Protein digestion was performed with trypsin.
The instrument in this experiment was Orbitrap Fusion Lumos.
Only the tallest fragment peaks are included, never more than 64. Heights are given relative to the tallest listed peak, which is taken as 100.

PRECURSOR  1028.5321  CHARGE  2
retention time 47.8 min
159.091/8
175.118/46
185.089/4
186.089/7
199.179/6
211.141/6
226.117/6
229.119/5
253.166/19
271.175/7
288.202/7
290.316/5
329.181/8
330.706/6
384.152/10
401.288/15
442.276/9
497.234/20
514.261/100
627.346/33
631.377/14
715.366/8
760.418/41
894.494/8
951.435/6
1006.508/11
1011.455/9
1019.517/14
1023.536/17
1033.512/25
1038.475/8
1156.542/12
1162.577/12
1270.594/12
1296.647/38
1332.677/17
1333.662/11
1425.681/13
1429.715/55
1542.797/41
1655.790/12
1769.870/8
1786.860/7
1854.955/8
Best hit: IREDLPGLEGTDETELIR
Conf.: firm
Next best: none
Formula: C87H146N24O33
Monoisotopic mass: 2055.0484 Da
Precursor mass error: +0.6 ppm
Explained intensity: 78%
Bond coverage: 11 of 17
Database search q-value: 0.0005
Observed mass: 2055.050 Da
Order not fixed by the main ion series: I1-R2, E3-D4, G7-L8, G10-D12, T14-E15
Interpreted peaks: 175.12: y1 | 288.20: y2 | 401.29: y3 | 631.38: y5 | 760.42: y6 | 1033.51: y9 | 1332.68: y12 | 1429.72: y13 | 715.37: y13(2+) | 1542.80: y14 | 1786.86: y16 | 514.26: b4 | 627.35: b5 | 894.49: b8 | 1023.54: b9 | 1296.65: b12 | 1425.68: b13 | 1655.79: b15 | 271.18: y2-17 | 253.17: b2-17 | 497.23: b4-17 | 1006.51: b9-17 | 1019.52: prec-18(2+) | 229.12: internal DL